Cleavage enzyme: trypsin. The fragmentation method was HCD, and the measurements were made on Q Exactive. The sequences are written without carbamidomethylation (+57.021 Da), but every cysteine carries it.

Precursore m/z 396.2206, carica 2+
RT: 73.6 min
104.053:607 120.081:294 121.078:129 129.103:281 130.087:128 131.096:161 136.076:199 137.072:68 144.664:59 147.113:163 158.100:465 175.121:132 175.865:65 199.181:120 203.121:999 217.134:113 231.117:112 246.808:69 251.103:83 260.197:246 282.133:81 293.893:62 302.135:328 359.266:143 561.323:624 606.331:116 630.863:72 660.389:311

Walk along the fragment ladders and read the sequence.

With m/z 396.2206 and charge 2+, the precursor has a neutral mass of 790.427 Da.

From the C-terminus, the y series, with water plus one proton (19.018) as its origin:
y1 147.113: +128.095 = K
y2 260.197: +113.084 = L/I
y3 359.266: +99.069 = V
y5 561.323: +202.057 = possibly D + S (order not shown)
y6 660.389: +99.066 = V
From the last y ion up to MH+: 131.04 = M

These steps get as far as MV[gap 202.057]VLK, leaving the gaps open. L = Leu or Ile.

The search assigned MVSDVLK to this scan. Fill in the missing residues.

The gap of 202.057 is SD, calculated 202.059.
Total: 790.426 Da calculated, 790.427 Da from the precursor.

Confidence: almost certain
Assigned peaks: 203.121 -> a_2 | 561.323 -> y_5 | 104.053 -> Imm-M | 302.135 -> int(VSD) | 660.389 -> y_6 | 129.103 -> y_1-H2O | 260.197 -> y_2 | 147.113 -> y_1 | 359.266 -> y_3 | 130.087 -> y_1-NH3 | 231.117 -> b_2